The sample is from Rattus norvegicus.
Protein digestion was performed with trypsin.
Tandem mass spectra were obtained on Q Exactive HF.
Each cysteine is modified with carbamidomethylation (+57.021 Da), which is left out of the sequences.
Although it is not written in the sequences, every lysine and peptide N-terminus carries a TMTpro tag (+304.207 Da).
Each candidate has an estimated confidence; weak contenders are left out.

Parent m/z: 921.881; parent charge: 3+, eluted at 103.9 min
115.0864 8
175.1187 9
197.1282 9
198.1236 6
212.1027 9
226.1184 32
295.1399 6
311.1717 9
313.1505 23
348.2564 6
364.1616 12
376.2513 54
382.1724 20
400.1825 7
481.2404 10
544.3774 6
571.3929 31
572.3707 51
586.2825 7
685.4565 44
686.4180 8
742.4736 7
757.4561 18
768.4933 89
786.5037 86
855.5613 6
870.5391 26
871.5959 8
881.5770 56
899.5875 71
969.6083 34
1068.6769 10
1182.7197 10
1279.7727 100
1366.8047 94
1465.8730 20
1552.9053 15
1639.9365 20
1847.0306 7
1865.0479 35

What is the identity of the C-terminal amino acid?
Arginine [R].

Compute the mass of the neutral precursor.
It comes to 2762.621 Da, via (m/z − 1.00728) × 3.

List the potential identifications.
APVITIPQSSVSPNVVIADLGLIR (99%)

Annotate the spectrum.
y1 at 175.1187 | int(PV) at 197.1282 | int(PQ-28) at 198.1236 | int(PN) at 212.1027 | int(PQ) at 226.1184 | int(PQS-18) at 295.1399 | int(PNV) at 311.1717 | int(PQS) at 313.1505 | a1 at 348.2564 | b1 at 376.2513 | int(PQSS) at 400.1825 | a3 at 544.3774 | y5 at 571.3929 | b3 at 572.3707 | int(PQSSVS) at 586.2825 | b4 at 685.4565 | y6 at 686.4180 | y7 at 757.4561 | b5-18 at 768.4933 | b5 at 786.5037 | y8 at 870.5391 | a6 at 871.5959 | b6-18 at 881.5770 | b6 at 899.5875 | y9 at 969.6083 | y10 at 1068.6769 | y11 at 1182.7197 | y12 at 1279.7727 | y13 at 1366.8047 | y14 at 1465.8730 | y15 at 1552.9053 | y16 at 1639.9365 | y18-18 at 1847.0306 | y18 at 1865.0479